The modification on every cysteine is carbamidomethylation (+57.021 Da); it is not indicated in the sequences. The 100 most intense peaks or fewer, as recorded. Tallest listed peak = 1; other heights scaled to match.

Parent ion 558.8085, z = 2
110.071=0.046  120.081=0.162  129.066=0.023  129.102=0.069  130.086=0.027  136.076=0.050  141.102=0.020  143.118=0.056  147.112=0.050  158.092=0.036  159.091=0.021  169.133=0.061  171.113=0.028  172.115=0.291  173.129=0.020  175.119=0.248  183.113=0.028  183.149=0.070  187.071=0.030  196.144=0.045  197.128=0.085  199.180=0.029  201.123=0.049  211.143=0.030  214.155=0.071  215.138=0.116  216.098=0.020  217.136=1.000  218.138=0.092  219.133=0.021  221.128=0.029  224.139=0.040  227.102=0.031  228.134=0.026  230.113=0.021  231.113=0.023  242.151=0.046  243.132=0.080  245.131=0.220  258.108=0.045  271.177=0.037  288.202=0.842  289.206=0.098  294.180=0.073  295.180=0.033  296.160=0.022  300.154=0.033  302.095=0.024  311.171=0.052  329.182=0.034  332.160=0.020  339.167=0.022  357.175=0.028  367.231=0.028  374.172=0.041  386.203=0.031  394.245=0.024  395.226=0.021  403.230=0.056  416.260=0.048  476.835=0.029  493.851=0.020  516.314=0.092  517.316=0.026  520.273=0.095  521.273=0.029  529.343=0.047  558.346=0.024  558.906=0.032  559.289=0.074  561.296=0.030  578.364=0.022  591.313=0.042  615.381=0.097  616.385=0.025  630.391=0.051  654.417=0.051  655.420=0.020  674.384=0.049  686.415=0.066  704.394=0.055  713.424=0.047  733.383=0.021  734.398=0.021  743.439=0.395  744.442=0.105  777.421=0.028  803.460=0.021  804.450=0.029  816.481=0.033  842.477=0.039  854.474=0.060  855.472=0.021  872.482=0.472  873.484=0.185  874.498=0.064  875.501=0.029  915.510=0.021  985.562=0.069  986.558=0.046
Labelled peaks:
* 175.119 = y1 +R
* 288.202 = y2 +I
* 403.230 = y3 +D
* 516.314 = y4 +L
* 615.381 = y5 +V
* 686.415 = y6 +A
* 743.439 = y7 +G
* 872.482 = y8 +E
* 985.562 = y9 +L
* 245.131 = b2 +ML
* 374.172 = b3 +E
* 158.092 = y1-17
* 271.177 = y2-17
* 386.203 = y3-17
* 854.474 = y8-18
* 217.136 = a2
* 129.066 = internal GA
* 143.118 = internal AV-28
* 171.113 = internal AV
* 187.071 = internal EG
* 215.138 = internal LE-28
* 228.134 = internal GAV
* 243.132 = internal LE
* 258.108 = internal EGA
* 300.154 = internal LEG
* 357.175 = internal EGAV
* 218.138 = a2 iso1
* 289.206 = y2 iso1
* 517.316 = y4 iso1
* 616.385 = y5 iso1
* 744.442 = y7 iso1
* 855.472 = y8-18 iso1
* 873.484 = y8 iso1
* 986.558 = y9 iso1
Possible peptides:
  MLEGAVLDIR	0.99
PTMs: none
Elemental formula: C48H85N13O15S
Precursor mass error: +1.4 ppm
Cleavages seen: 9 of 9
Organism: Schistosoma japonicum
Termini: one end was not made by the enzyme
Residues whose order the peaks leave open: none

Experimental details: Enzyme: trypsin. Precursors were fragmented using HCD; instrument: Q Exactive.